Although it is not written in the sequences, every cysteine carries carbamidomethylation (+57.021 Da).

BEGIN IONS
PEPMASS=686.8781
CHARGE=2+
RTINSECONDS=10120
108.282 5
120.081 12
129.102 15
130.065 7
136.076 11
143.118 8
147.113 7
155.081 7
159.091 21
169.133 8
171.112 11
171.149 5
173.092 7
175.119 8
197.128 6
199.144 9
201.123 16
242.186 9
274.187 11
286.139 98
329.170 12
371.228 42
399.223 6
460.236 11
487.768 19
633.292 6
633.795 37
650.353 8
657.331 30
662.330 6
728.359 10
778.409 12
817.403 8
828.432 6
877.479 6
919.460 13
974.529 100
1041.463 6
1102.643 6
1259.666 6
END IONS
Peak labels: 147.113 y_1 +K; 650.353 y_5; 778.409 y_6 +Q; 877.479 y_7 +V; 974.529 y_8 +P; 487.768 y_8++; 1259.666 y_11 +GDI; 171.112 b_2 +IG; 286.139 b_3 +D; 399.223 b_4 +I; 129.102 y_1-H2O; 242.186 y_2-H2O; 371.228 y_3-NH3; 143.118 a_2; 169.133 internal PV-CO; 197.128 internal PV; 120.081 F immonium
Likeliest peptide: IGDIPVQFDQLK
Conf.: high
Modified residues: none
Matched intensity: 59%
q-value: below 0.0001
Observed mass: 1371.742 Da
Residues the ladder does not order: F8-L11

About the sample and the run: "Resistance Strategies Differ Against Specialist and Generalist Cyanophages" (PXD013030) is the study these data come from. Conditions of this sample: organism: Synechococcus; treatment: uninfected. Protein cleavage by trypsin. Precursors were fragmented using HCD; instrument: Q Exactive.